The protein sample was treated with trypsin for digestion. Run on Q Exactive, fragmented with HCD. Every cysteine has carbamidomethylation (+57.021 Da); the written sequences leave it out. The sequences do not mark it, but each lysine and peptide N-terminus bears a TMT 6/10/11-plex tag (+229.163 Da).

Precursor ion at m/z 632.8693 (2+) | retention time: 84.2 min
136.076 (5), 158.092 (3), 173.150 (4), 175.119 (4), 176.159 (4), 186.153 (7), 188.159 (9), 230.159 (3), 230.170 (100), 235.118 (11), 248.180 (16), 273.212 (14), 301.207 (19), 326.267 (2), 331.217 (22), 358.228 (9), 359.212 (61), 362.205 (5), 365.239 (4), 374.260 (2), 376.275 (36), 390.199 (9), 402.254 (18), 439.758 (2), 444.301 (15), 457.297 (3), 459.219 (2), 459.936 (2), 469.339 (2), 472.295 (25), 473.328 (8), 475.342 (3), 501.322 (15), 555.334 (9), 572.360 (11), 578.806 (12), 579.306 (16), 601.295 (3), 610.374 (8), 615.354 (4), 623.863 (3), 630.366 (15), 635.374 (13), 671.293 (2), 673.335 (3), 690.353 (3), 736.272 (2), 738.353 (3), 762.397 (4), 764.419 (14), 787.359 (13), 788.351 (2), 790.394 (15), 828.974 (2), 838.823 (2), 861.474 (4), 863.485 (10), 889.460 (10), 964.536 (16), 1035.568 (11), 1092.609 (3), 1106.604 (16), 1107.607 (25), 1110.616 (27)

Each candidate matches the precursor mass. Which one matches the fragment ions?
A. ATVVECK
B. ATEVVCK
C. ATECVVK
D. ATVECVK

D
b and y ions with a match: 8 for A, 8 for B, 8 for C and 12 for D.

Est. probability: 99%
Annotated peaks: {"cleaved tag": 230.17, "a1+": 273.21, "b1+": 301.21, "a2+": 374.26, "y1+": 376.28, "b2+": 402.25, "a3+": 473.33, "y2+": 475.34, "b3+": 501.32, "prec-H2O++": 623.86, "b4+": 630.37, "y3+": 635.37, "a5+": 762.40, "y4+": 764.42, "b5+": 790.39, "a6+": 861.47, "y5+": 863.49, "b6+": 889.46, "y6+": 964.54}